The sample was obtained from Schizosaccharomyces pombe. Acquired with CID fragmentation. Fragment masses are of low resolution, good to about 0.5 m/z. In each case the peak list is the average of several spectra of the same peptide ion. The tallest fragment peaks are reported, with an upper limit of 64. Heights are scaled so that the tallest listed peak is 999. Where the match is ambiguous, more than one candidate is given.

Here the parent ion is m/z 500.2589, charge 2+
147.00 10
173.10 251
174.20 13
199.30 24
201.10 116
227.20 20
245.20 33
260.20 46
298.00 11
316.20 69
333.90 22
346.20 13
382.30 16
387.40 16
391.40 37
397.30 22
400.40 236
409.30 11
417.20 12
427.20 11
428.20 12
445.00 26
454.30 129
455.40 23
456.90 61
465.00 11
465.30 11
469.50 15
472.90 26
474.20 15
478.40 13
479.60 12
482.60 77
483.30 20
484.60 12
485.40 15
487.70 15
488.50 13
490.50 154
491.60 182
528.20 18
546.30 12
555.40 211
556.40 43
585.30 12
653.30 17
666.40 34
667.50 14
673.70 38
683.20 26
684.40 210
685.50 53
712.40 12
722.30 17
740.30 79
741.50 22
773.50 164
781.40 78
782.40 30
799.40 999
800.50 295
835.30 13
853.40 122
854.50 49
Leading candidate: SLDETGHIK (99%)
Molecular formula: C42H70N12O16
Intensity explained: 75%
From protein: Small ribosomal subunit protein uS7B (rps502, Q9P3T6)
Residues: 11-19
Protein's organism: Schizosaccharomyces pombe
Order not shown by the fragments: none
Ion assignments:
173.10	a2
201.10	b2
260.20	y2
316.20	b3
397.30	y3
400.40	y7++
454.30	y4
455.40	y4 isotope
456.90	y8++
491.60	prec-H2O++
555.40	y5
556.40	y5 isotope
666.40	y6-H2O
667.50	y6-H2O isotope
684.40	y6
685.50	y6 isotope
740.30	b7
781.40	y7-H2O
799.40	y7
800.50	y7 isotope
853.40	b8
854.50	b8 isotope